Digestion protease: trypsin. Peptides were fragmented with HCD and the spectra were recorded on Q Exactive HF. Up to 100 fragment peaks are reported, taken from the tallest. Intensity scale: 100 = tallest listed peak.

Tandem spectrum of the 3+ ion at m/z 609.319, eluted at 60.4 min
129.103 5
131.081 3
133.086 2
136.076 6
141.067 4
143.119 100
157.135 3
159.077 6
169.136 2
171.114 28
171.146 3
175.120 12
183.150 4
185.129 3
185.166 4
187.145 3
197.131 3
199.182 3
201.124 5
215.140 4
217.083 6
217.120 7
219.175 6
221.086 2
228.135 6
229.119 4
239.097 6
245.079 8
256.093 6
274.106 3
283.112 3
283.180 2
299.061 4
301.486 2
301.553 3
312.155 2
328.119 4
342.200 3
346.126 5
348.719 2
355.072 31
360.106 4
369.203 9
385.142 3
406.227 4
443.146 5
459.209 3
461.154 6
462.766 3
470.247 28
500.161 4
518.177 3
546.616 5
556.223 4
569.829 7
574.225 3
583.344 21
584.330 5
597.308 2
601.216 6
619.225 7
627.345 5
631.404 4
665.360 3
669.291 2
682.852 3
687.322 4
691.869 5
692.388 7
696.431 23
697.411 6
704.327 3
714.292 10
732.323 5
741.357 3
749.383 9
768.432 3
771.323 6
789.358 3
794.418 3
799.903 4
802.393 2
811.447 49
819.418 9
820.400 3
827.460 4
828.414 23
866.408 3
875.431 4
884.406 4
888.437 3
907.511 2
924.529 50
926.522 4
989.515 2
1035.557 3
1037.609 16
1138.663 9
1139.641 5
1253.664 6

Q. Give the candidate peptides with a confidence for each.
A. GLGTDEDTIIDIITH(+57.02)R
Estimated probability: 0.90

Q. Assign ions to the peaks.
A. 131.081 internal-GT-28; 141.067 internal-GT-18; 143.119 a2; 159.077 internal-GT; 171.114 b2; 175.120 y1; 187.145 internal-TI-28; 197.131 internal-TI-18; 201.124 internal-ID-28; 215.140 internal-TI; 217.083 internal-TD; 228.135 b3; 229.119 internal-ID; 245.079 internal-DE; 256.093 internal-GTD-18; 274.106 internal-GTD; 342.200 internal-IID; 346.126 internal-TDE; 360.106 internal-DED; 369.203 y2; 406.227 y6^2; 459.209 internal-EDTI; 461.154 internal-TDED; 462.766 y7^2; 470.247 y3; 569.829 y9^2; 627.345 y10^2; 682.852 y11-18^2; 691.869 y11^2; 749.383 y12^2; 771.323 b8-18; 794.418 y6-17; 799.903 y13^2; 811.447 y6; 819.418 y14-18^2; 828.414 y14^2; 884.406 b9-18; 907.511 y7-17; 924.529 y7; 1037.609 y8; 1138.663 y9; 1253.664 y10